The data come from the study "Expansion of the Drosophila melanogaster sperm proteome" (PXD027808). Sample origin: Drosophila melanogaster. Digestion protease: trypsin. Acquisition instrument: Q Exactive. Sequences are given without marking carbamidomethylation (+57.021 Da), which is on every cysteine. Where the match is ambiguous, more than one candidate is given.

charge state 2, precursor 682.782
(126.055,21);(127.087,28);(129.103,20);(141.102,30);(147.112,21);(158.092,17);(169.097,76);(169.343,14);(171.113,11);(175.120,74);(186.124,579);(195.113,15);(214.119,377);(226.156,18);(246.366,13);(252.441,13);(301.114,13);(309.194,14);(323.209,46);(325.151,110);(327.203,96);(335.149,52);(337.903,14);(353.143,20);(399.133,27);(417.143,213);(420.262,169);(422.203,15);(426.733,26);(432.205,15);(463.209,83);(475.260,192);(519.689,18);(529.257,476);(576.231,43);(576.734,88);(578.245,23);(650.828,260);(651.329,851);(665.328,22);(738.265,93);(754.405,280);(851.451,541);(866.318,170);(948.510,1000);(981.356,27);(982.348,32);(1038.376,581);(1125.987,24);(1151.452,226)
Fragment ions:
175.120	y1
335.149	y2
463.209	y3
578.245	y4
738.265	y5
866.318	y6
981.356	y7
1038.376	y8
519.689	y8++
1151.452	y9
576.231	y9++
214.119	b2
327.203	b3
158.092	y1-NH3
309.194	b3-H2O
186.124	a2
301.114	internal-GDQ
Possible sequences:
#1 NVIGDQCDQCR - 0.90
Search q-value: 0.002 | Protein match: Terribly reduced optic lobes, isoform BD (trol, A0ACD4DAU3)